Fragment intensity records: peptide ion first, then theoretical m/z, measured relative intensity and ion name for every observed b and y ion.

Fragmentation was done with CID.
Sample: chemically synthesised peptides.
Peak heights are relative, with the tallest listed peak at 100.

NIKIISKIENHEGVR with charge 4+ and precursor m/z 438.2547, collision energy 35
166.108; 1 (y3²⁺) / 175.119; 5 (y1) / 228.134; 5 (b2) / 235.160; 1 (b4²⁺) / 274.187; 1 (y2)
291.702; 1 (b5²⁺) / 299.159; 6 (y5²⁺) / 304.208; 1 (b8³⁺) / 318.498; 7 (y8³⁺) / 331.209; 29 (y3)
335.218; 1 (b6²⁺) / 347.222; 1 (b9³⁺) / 356.180; 15 (y6²⁺) / 356.229; 15 (b3) / 361.196; 4 (y9³⁺)
385.236; 2 (b10³⁺) / 390.207; 14 (y10³⁺) / 399.266; 2 (b7²⁺) / 420.702; 8 (y7²⁺) / 430.922; 18 (b11³⁺)
455.808; 2 (b8²⁺) / 460.251; 28 (y4) / 465.597; 13 (y12³⁺) / 469.313; 8 (b4) / 473.937; 27 (b12³⁺)
477.244; 31 (y8²⁺) / 492.944; 2 (b13³⁺) / 508.295; 100 (y13³⁺) / 520.329; 5 (b9²⁺) / 525.967; 7 (b14³⁺)
541.291; 5 (y9²⁺) / 545.990; 18 (y14³⁺) / 577.351; 5 (b10²⁺) / 582.397; 7 (b5) / 584.807; 16 (y10²⁺)
641.349; 12 (y11²⁺) / 669.429; 2 (b6) / 697.891; 14 (y12²⁺) / 710.401; 1 (b12²⁺) / 711.353; 1 (y6)
738.912; 1 (b13²⁺) / 761.939; 1 (y13²⁺) / 797.524; 1 (b7) / 840.396; 1 (y7) / 910.608; 1 (b8)
953.480; 1 (y8)

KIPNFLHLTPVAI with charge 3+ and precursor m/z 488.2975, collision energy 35
170.123; 1 (b3²⁺) / 203.139; 18 (y2) / 227.145; 1 (b4²⁺) / 242.186; 1 (b2) / 300.679; 1 (b5²⁺)
302.207; 1 (y3) / 339.239; 1 (b3) / 357.221; 1 (b6²⁺) / 375.729; 1 (y7²⁺) / 399.260; 3 (y4)
425.750; 1 (b7²⁺) / 432.271; 1 (y8²⁺) / 453.282; 1 (b4) / 482.292; 1 (b8²⁺) / 505.805; 1 (y9²⁺)
532.816; 5 (b9²⁺) / 562.827; 1 (y10²⁺) / 581.343; 1 (b10²⁺) / 600.350; 1 (b5) / 611.353; 1 (y11²⁺)
613.392; 1 (y6) / 630.877; 100 (b11²⁺) / 713.434; 1 (b6) / 750.451; 1 (y7) / 850.493; 1 (b7)
863.535; 1 (y8) / 963.577; 1 (b8) / 1064.625; 1 (b9)

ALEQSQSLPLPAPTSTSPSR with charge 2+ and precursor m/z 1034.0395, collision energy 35
314.171; 1 (b3) / 359.204; 2 (y3) / 442.230; 1 (b4) / 446.236; 3 (y4) / 500.757; 1 (y10²⁺)
529.262; 2 (b5) / 547.283; 1 (y5) / 557.299; 1 (y11²⁺) / 634.315; 3 (y6) / 657.320; 2 (b6)
662.367; 1 (y13²⁺) / 705.883; 1 (y14²⁺) / 735.363; 1 (y7) / 744.352; 5 (b7) / 769.912; 1 (y15²⁺)
813.428; 1 (y16²⁺) / 832.416; 31 (y8) / 857.436; 22 (b8) / 877.458; 2 (y17²⁺) / 903.453; 2 (y9)
941.979; 3 (y18²⁺) / 954.489; 2 (b9) / 998.521; 1 (y19²⁺) / 1000.506; 59 (y10) / 1067.573; 12 (b10)
1113.590; 2 (y11) / 1164.626; 1 (b11) / 1210.643; 100 (y12) / 1235.663; 12 (b12) / 1323.727; 9 (y13)
1332.716; 1 (b13) / 1410.759; 8 (y14) / 1433.763; 1 (b14) / 1520.796; 1 (b15) / 1538.817; 1 (y15)
1621.843; 2 (b16) / 1625.849; 2 (y16) / 1708.875; 2 (b17) / 1753.908; 1 (y17) / 1805.928; 1 (b18)
1882.950; 1 (y18) / 1892.960; 1 (b19)